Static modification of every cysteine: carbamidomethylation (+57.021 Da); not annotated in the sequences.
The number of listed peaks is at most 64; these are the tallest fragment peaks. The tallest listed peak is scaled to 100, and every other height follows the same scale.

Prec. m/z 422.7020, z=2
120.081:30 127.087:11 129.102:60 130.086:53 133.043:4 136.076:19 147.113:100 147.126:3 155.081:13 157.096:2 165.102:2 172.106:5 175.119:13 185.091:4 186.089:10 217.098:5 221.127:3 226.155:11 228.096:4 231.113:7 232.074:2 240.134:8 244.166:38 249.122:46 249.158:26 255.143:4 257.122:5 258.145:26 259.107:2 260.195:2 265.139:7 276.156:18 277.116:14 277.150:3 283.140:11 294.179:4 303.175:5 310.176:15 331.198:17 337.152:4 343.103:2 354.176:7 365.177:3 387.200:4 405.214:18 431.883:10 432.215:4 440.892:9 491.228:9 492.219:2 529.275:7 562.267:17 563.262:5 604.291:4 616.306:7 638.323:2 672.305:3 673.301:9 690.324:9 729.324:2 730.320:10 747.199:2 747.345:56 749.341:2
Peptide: PGQACSPK
Probability: 0.99
Modifications: only the fixed ones
Precursor mass error: -1.7 ppm
Backbone bonds with an ion: 7 of 7
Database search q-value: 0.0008
Protein's organism: Mus musculus
Precursor neutral mass: 843.389 Da
Annotation:
127.09 → a2
129.10 → y1-H2O
130.09 → y1-NH3
133.04 → imm C(cam)
147.11 → y1
155.08 → b2
157.10 → internal SP-CO
185.09 → internal SP
226.16 → y2-H2O
232.07 → internal AC
244.17 → y2
255.14 → a3
257.12 → internal GQA
283.14 → b3
331.20 → y3
337.15 → b4-NH3
354.18 → b4
491.23 → y4
562.27 → y5
673.30 → y6-NH3
690.32 → y6
730.32 → y7-NH3
747.35 → y7

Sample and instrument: The biological source of the sample is Mus musculus. Conditions of this sample: material: prostate; treatment: untreated; time: 8 weeks. Proteolysis was carried out with trypsin. MS instrument: Q Exactive | fragmentation: HCD.